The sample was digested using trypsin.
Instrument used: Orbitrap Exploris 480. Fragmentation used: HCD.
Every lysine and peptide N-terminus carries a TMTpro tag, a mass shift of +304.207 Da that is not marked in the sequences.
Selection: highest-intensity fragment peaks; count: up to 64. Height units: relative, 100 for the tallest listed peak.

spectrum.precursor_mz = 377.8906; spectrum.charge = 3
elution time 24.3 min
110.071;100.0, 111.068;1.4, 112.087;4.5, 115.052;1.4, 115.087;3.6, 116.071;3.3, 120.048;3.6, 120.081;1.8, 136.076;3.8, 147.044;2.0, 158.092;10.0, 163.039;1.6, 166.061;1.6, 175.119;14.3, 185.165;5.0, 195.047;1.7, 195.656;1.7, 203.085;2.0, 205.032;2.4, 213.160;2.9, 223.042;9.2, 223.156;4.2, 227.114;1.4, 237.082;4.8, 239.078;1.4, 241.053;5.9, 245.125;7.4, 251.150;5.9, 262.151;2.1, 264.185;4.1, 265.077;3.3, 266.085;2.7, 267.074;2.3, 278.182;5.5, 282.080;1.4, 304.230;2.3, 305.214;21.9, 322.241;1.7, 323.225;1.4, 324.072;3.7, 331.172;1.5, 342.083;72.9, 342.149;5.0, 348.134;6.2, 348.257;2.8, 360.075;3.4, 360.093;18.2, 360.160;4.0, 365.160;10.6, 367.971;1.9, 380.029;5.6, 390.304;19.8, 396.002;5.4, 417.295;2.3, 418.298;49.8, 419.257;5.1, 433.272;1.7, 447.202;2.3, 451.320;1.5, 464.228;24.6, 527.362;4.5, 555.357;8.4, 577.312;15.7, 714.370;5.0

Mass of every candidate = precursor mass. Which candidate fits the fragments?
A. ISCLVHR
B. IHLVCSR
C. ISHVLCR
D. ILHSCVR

It's B: IHLVCSR. Matched b and y ions: 3 for A, 9 for B, 3 for C and 4 for D.

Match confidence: high
Assigned peaks:
175.12: y1
262.15: y2
365.16: y3
464.23: y4
577.31: y5
714.37: y6
418.30: b1
555.36: b2
278.18: b2(2+)
158.09: y1-17
245.13: y2-17
348.13: y3-17
447.20: y4-17
390.30: a1
527.36: a2
185.17: int(LV-28)
203.09: int(VC)
213.16: int(LV)
223.16: int(HL-28)
251.15: int(HL)
110.07: H immonium
112.09: R-17 immonium
305.21: whole tag